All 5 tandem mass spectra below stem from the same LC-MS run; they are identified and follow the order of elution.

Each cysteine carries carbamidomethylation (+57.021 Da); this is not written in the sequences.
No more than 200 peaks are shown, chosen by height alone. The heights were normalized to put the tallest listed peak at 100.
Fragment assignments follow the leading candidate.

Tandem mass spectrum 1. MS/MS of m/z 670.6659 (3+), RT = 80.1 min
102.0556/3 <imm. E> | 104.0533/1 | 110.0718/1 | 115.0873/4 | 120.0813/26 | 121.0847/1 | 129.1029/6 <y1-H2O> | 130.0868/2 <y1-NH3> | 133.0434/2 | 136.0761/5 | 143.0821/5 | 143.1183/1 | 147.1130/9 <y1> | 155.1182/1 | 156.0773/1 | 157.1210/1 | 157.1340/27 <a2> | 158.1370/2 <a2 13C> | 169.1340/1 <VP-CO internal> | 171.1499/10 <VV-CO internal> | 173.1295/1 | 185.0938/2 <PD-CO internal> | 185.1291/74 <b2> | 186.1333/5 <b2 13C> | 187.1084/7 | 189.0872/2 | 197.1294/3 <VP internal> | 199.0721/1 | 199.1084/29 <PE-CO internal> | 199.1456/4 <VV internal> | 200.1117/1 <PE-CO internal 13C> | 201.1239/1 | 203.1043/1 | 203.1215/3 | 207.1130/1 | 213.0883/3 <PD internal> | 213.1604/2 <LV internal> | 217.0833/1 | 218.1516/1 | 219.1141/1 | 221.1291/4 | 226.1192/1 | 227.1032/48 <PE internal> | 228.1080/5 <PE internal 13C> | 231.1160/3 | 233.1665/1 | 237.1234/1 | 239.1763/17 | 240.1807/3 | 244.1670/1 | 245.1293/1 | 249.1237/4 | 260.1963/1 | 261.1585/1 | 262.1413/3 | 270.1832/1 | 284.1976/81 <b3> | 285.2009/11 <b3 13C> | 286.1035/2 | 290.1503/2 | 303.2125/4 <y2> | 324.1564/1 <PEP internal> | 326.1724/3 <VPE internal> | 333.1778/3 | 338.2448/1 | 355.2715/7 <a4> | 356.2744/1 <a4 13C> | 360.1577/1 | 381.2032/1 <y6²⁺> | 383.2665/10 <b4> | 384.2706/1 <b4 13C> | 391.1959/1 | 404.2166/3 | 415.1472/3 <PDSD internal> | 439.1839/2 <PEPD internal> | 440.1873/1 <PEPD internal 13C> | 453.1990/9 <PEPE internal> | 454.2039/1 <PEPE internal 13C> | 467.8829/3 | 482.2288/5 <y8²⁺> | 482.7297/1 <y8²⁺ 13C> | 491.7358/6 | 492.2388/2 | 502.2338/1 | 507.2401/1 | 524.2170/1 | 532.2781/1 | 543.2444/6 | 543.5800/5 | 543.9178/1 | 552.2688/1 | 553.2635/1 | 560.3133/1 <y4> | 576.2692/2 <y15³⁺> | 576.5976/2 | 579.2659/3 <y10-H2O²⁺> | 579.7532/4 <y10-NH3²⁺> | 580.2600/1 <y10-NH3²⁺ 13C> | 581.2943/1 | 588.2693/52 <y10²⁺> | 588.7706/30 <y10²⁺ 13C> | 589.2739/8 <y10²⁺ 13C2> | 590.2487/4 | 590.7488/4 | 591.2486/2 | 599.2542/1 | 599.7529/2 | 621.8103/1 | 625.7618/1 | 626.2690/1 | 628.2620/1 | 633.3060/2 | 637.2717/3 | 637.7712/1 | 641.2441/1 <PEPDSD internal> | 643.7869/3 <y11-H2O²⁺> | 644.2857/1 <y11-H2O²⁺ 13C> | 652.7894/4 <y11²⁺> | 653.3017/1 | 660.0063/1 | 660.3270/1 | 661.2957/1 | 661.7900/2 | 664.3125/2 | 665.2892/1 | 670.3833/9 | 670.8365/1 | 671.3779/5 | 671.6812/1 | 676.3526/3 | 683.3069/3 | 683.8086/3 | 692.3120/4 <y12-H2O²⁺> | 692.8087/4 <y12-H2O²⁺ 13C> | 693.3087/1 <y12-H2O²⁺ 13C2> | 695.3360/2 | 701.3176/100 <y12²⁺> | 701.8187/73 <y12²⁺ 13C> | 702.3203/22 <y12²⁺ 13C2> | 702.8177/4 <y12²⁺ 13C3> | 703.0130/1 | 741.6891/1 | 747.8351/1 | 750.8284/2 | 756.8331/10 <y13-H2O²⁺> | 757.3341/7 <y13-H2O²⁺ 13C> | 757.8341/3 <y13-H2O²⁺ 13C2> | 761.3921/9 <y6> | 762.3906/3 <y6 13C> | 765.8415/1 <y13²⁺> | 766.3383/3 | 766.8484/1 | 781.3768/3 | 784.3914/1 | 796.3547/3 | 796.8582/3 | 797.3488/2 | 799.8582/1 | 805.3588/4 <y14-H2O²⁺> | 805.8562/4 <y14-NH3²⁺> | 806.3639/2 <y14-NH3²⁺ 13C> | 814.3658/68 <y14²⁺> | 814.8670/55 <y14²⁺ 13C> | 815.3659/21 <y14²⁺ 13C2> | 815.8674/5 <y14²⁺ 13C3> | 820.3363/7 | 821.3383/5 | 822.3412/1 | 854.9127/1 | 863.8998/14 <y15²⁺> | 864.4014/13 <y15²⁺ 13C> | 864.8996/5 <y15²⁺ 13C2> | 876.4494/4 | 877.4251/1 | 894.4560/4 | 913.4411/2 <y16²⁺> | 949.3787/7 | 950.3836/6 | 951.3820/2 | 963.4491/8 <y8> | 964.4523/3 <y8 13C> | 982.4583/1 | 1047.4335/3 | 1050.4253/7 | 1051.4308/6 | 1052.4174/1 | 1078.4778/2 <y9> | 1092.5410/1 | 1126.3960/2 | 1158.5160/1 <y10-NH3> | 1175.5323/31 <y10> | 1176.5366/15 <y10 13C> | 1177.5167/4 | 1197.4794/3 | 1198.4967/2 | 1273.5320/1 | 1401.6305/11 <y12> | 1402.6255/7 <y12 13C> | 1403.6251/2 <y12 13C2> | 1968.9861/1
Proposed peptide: ALVVPEPEPDSDSNQERK - 0.99
Precursor mass error: +2.8 ppm; Intensity explained: 77%

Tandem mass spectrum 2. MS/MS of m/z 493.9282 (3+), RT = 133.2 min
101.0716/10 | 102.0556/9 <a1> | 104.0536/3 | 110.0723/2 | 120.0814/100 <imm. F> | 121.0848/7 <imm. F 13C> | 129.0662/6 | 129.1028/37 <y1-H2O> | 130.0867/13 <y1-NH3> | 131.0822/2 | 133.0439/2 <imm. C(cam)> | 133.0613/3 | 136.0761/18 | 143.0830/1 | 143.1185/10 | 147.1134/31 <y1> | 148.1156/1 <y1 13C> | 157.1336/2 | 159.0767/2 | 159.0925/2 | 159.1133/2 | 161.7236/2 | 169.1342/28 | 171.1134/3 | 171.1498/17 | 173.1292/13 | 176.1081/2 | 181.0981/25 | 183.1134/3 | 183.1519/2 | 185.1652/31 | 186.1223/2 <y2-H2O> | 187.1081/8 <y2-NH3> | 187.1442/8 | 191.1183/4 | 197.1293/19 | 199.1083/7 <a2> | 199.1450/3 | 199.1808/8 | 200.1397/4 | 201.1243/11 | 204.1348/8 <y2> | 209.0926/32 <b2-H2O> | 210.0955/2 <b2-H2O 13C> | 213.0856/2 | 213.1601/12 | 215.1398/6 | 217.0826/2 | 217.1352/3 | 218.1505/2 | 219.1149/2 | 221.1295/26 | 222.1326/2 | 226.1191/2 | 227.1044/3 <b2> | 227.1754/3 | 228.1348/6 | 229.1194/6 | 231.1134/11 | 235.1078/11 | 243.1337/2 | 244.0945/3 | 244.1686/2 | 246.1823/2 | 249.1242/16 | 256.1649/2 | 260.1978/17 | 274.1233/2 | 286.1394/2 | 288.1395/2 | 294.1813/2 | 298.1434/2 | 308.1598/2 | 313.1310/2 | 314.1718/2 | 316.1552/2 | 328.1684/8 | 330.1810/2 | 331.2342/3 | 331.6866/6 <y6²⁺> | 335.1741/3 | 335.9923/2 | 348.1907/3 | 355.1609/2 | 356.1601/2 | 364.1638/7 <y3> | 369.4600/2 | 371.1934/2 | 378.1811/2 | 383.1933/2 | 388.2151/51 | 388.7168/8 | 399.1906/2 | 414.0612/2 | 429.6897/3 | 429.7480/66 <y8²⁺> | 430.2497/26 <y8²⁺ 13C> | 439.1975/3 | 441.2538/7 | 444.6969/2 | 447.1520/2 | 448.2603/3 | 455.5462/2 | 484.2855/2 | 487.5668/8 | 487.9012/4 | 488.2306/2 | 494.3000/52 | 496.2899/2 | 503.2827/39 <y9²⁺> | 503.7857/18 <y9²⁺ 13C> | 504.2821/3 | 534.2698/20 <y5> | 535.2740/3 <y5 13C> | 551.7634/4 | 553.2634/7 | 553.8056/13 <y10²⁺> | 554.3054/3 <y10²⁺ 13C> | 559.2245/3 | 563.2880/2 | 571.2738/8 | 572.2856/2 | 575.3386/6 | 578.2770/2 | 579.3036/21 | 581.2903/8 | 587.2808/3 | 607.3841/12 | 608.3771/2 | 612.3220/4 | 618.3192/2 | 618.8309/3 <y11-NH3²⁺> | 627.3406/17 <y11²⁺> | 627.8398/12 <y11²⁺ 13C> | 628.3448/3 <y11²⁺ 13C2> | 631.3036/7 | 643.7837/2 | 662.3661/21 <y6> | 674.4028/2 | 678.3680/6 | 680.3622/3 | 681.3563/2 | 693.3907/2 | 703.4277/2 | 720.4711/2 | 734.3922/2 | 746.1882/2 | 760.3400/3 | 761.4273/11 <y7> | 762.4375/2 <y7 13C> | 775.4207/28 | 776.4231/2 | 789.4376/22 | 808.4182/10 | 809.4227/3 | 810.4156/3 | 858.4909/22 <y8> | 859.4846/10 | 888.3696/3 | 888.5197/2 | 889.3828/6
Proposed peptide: EPFTFPVKGICGK - 0.99
Precursor mass error: +2.4 ppm; Intensity explained: 41%

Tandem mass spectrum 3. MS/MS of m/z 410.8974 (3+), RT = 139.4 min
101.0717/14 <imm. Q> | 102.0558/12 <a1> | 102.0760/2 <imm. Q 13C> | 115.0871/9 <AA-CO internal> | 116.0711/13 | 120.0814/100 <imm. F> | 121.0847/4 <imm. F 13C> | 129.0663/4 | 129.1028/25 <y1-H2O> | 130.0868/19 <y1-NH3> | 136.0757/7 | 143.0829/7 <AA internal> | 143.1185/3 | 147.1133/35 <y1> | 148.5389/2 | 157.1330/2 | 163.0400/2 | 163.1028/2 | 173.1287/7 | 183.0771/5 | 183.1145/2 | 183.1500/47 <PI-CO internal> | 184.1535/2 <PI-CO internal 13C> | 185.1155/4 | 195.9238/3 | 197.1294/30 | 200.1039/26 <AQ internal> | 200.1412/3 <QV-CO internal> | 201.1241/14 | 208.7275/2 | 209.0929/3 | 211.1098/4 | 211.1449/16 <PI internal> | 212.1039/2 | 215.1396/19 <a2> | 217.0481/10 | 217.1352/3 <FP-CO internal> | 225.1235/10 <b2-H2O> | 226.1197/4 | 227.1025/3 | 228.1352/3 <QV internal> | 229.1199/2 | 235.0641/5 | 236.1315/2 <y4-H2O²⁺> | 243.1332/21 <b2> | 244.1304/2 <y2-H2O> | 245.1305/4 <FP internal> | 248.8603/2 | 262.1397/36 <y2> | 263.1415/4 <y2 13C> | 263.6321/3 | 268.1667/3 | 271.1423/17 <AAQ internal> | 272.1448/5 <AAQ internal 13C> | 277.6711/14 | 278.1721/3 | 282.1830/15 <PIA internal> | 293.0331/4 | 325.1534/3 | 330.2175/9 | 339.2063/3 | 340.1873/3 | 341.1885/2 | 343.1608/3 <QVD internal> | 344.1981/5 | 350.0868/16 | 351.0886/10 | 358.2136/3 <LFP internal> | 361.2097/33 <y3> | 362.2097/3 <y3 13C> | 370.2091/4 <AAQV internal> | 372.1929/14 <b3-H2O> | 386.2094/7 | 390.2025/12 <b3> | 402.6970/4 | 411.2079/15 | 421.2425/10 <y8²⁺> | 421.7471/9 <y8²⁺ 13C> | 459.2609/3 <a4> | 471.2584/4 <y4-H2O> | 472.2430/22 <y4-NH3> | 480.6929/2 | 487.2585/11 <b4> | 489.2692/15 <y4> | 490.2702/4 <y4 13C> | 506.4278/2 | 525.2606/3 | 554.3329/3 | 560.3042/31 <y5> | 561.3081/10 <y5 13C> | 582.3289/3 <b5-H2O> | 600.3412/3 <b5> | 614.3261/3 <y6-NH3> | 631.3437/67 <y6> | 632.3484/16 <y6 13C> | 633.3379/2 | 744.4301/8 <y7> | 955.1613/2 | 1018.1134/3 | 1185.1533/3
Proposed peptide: ELFPIAAQVDK - 0.99
Precursor mass error: +3.9 ppm; Intensity explained: 74%

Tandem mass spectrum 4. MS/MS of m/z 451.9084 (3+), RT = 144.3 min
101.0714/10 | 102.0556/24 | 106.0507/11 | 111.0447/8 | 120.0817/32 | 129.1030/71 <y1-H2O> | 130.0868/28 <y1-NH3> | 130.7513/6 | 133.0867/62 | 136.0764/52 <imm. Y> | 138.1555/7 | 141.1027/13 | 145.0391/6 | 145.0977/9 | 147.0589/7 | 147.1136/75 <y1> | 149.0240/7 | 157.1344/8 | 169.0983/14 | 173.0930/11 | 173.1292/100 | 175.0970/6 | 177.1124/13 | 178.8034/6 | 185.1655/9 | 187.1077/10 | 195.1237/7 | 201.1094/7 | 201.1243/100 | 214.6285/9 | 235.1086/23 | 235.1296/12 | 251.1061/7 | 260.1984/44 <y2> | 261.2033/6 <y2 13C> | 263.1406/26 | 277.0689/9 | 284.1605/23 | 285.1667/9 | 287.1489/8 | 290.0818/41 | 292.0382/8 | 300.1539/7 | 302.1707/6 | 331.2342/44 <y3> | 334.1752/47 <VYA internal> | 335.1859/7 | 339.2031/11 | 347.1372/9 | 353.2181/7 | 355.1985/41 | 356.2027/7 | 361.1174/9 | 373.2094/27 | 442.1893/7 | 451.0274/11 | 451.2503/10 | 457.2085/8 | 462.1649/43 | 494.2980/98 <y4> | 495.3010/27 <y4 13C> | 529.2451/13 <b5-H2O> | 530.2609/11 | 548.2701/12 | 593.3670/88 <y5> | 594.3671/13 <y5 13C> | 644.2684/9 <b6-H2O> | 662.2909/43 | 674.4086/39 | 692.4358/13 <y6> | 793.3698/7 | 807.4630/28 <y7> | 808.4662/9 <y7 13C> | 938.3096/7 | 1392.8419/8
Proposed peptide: [+43.0058]-TVTAMDVVYALK - 0.99
Precursor mass error: +1.8 ppm; Intensity explained: 40%

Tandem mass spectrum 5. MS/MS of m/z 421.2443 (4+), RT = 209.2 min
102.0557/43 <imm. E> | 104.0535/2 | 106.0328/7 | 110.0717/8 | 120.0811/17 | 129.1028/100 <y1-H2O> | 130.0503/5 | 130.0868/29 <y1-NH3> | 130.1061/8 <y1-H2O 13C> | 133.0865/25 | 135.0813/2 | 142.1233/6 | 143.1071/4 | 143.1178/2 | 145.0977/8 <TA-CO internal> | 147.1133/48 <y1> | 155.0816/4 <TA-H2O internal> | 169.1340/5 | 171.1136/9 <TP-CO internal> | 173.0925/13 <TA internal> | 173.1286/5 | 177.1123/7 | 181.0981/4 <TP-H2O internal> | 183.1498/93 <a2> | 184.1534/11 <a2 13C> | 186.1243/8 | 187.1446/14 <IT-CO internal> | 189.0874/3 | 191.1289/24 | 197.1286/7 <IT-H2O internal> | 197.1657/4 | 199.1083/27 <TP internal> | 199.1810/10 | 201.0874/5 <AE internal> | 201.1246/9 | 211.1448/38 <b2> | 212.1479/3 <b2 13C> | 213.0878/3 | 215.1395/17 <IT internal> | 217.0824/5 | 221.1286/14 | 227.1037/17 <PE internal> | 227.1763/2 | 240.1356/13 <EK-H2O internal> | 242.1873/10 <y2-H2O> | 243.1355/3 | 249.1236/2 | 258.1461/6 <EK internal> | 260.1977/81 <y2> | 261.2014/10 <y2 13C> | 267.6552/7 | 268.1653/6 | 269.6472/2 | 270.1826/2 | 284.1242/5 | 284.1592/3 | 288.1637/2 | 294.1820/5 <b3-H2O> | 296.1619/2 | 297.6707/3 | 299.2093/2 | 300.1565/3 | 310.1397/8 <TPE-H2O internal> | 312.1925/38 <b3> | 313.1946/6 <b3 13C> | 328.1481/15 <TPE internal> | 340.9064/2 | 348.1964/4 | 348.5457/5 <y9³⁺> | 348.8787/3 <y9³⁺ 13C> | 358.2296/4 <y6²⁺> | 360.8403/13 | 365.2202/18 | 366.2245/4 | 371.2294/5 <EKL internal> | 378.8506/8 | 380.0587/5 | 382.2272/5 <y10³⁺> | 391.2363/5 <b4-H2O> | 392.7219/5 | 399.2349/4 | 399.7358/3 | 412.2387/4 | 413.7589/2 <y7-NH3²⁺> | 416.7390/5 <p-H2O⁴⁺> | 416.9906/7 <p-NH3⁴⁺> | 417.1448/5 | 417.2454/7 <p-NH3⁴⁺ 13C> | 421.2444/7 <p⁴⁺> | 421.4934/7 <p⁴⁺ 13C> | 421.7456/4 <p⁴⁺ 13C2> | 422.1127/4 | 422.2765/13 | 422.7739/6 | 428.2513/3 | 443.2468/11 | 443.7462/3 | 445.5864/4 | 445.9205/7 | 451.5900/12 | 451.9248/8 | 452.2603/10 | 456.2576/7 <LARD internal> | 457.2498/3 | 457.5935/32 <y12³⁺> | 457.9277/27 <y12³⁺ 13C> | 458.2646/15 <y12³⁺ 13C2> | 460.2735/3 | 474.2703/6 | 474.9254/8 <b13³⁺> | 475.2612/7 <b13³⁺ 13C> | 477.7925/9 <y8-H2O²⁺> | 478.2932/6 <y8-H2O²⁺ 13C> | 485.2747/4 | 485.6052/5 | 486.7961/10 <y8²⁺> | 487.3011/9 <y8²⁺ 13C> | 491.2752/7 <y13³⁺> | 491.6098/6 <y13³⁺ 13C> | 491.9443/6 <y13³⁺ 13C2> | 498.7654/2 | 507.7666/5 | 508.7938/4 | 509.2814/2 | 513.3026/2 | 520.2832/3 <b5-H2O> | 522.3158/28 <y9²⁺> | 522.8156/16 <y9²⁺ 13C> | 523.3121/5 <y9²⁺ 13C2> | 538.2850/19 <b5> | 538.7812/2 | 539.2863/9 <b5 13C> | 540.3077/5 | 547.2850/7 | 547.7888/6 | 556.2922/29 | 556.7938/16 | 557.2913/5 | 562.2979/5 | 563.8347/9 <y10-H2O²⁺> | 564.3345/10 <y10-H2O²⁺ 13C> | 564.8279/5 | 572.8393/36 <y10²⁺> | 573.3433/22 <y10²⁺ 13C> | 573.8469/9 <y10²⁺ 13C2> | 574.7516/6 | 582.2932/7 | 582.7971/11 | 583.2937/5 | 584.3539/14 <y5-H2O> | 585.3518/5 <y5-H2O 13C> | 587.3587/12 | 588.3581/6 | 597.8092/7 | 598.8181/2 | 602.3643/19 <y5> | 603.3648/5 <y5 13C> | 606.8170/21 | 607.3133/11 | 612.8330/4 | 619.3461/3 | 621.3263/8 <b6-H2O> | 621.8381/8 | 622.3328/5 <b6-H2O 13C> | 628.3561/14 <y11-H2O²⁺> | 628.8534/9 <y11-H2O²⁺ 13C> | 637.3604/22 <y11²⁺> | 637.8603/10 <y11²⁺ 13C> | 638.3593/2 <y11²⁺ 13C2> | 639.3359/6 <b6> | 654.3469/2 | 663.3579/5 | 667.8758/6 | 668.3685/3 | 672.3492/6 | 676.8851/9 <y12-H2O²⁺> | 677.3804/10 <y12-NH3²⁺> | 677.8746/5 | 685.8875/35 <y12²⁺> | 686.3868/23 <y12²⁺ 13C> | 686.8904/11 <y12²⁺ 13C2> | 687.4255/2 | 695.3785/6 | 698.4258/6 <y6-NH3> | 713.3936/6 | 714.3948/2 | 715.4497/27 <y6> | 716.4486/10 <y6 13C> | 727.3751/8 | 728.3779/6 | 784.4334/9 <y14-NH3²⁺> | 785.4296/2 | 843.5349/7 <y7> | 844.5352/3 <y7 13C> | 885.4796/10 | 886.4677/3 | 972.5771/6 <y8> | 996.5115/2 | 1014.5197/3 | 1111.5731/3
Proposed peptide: PITPETAEKLARDLK - 0.99
Precursor mass error: +4.2 ppm; Intensity explained: 67%

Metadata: Source species: Homo sapiens. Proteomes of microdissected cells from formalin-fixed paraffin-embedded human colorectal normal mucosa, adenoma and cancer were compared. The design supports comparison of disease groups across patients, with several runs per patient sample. The sample: material: colorectal tissue, microdissected cells (FFPE); clinical group: adenoma. The digest was prepared with trypsin. Peptide fragmentation: HCD.